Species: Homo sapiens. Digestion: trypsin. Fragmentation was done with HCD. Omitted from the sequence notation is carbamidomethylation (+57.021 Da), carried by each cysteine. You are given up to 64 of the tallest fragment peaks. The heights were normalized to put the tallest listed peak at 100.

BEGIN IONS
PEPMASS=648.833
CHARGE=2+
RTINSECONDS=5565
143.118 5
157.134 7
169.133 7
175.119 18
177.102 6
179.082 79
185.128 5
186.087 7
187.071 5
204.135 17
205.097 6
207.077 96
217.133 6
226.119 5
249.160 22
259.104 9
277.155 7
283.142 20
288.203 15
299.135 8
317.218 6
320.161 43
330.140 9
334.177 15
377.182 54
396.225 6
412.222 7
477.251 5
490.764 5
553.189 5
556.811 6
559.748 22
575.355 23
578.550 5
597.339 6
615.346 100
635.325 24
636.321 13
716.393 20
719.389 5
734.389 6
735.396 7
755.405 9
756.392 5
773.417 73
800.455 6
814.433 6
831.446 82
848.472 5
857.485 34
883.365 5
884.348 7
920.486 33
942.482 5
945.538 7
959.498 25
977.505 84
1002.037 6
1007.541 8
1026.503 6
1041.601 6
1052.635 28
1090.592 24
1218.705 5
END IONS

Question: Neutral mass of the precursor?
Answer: With 1.00728 as the proton mass, (m/z − 1.00728) × 2 = 1295.651 Da.

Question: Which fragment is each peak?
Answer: 177.102 = internal GF-CO; 179.082 = a1; 204.135 = y2; 205.097 = internal GF; 207.077 = b1; 299.135 = internal PSN; 317.218 = y3; 320.161 = b2; 377.182 = b3; 412.222 = internal PSNL; 597.339 = y6-H2O; 615.346 = y6; 716.393 = y7; 755.405 = y8-H2O; 756.392 = y8-NH3; 773.417 = y8; 920.486 = y9; 959.498 = y10-H2O; 977.505 = y10; 1090.592 = y11

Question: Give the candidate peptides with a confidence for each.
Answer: [Carbamyl]-YLGFGTPSNLGK, 99%